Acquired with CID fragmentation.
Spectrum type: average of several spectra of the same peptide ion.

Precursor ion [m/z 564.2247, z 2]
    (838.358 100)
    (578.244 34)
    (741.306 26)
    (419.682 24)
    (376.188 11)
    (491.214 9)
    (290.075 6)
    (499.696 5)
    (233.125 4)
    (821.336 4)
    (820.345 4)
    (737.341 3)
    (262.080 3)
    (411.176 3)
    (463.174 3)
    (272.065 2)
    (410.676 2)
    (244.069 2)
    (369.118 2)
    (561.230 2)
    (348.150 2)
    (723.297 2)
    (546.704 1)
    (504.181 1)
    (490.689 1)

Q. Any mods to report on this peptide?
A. Yes, it has carbamidomethylation on C2.

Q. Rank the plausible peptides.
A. EC(cam)PYSDGSGR (near certain, 99%)

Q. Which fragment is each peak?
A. 262.080 (a2); 272.065 (b2-H2O); 290.075 (b2); 348.150 (PYS internal); 369.118 (b3-H2O); 376.188 (y4); 410.676 (y8-H2O^2+); 419.682 (y8^2+); 463.174 (PYSD internal); 490.689 (y9-H2O^2+); 491.214 (y5); 499.696 (y9^2+); 578.244 (y6); 723.297 (y7-H2O); 741.306 (y7); 820.345 (y8-H2O); 821.336 (y8-NH3); 838.358 (y8)

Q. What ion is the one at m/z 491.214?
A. The identity of the m/z 491.214 peak is y5: the last 5 residues (DGSGR), charge 1+.